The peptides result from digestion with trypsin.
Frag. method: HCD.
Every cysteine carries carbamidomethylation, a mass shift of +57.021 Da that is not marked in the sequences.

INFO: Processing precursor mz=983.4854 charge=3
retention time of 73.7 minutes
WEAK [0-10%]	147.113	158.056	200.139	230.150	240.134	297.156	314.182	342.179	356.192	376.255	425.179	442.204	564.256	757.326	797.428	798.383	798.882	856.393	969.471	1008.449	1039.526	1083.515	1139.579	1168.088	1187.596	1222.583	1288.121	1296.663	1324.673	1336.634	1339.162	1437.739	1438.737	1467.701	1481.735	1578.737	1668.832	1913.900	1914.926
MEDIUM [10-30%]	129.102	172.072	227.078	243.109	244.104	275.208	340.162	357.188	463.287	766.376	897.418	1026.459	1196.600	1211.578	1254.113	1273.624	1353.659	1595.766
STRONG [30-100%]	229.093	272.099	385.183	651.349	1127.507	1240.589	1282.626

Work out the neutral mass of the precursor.
A neutral mass of 2947.434 Da follows from (m/z − 1.00728) × 3.

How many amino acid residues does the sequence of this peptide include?
It contains 29 residues.

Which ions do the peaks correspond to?
129.102 is y1-H2O+, 147.113 is y1+, 158.056 is b2+, 172.072 is internal GN, 230.150 is internal TK, 243.109 is internal NQ, 244.104 is a3+, 272.099 is b3+, 275.208 is y2+, 342.179 is internal GNIG, 356.192 is internal INQ, 357.188 is a4+, 376.255 is y3+, 385.183 is b4+, 425.179 is b5-NH3+, 442.204 is b5+, 463.287 is y4+, 564.256 is y10++, 651.349 is y6+, 766.376 is y7+, 798.383 is b17++, 798.882 is b17++ isotope, 897.418 is y8+, 1008.449 is y9-H2O+, 1026.459 is y9+, 1083.515 is b22-NH3++, 1127.507 is y10+, 1139.579 is y21++, 1168.088 is y22++, 1187.596 is y23-H2O++, 1196.600 is y23++, 1222.583 is y11-H2O+, 1254.113 is y24++, 1273.624 is y25-H2O++, 1282.626 is y25++, 1336.634 is b15-NH3+, 1339.162 is y26++, 1353.659 is b15+, 1467.701 is b16+, 1481.735 is y13+, 1578.737 is b17-NH3+

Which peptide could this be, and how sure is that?
1) [+43.0058]-GGNIGDGGGAADRVINQILTEMDGMSTKK (prob. 90%)

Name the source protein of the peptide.
Transitional endoplasmic reticulum ATPase (VCP, P55072), residues 587 to 615.

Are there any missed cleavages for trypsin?
Missed sites: 2, after R13 and K28.

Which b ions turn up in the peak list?
b2, b3, b4, b5, b15, b16 and b17.